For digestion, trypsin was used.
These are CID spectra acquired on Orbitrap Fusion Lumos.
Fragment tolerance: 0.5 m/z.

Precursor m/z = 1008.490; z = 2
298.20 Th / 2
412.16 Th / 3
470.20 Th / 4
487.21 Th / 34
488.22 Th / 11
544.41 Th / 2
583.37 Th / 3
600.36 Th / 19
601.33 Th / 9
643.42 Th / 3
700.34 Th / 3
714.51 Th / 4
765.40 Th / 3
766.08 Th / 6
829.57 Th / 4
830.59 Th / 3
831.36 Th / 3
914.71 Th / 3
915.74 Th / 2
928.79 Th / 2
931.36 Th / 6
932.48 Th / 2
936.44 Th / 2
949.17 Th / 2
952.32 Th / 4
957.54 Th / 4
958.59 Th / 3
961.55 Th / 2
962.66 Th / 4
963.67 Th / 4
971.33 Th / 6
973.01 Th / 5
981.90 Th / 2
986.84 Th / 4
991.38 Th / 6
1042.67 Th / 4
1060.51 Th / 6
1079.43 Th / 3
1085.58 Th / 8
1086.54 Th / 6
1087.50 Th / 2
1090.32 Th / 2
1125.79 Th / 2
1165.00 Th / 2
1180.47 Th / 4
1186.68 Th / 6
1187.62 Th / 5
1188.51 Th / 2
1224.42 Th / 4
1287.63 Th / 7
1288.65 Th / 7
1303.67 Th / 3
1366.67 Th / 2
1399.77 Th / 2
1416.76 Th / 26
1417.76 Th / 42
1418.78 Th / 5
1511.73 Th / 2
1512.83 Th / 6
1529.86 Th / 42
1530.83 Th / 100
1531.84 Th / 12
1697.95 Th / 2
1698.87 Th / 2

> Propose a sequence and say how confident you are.
[TMT6plex]-QADVADQQTTELPAENG, very high

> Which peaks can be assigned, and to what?
y5 (487.21); y6 +L (600.36); b3 +[TMT6plex]-QAD (544.41); b4 +V (643.42); b5 +A (714.51); b6 +D (829.57); b7 +Q (957.54); b8 +Q (1085.58); b9 +T (1186.68); b10 +T (1287.63); b11 +E (1416.76); b12 +L (1529.86); b14 +PA (1697.95); y5-NH3 (470.20); y6-NH3 (583.37); b2-NH3 (412.16); b11-NH3 (1399.77); b12-H2O (1511.73); b12-NH3 (1512.83); y5 isotope (488.22); y6 isotope (601.33); b6 isotope (830.59); b8 isotope (1086.54); b10 isotope (1288.65); b14 isotope (1698.87)

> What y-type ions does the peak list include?
y5 and y6.

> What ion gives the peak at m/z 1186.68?
The ion b9 accounts for m/z 1186.68: the first 9 residues (QADVADQQT), charge 1+.

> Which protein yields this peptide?
Non-histone chromosomal protein HMG-14 (Hmgn1, P18608), residues 62 to 78.

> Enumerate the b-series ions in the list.
b3, b4, b5, b6, b7, b8, b9, b10, b11, b12 and b14.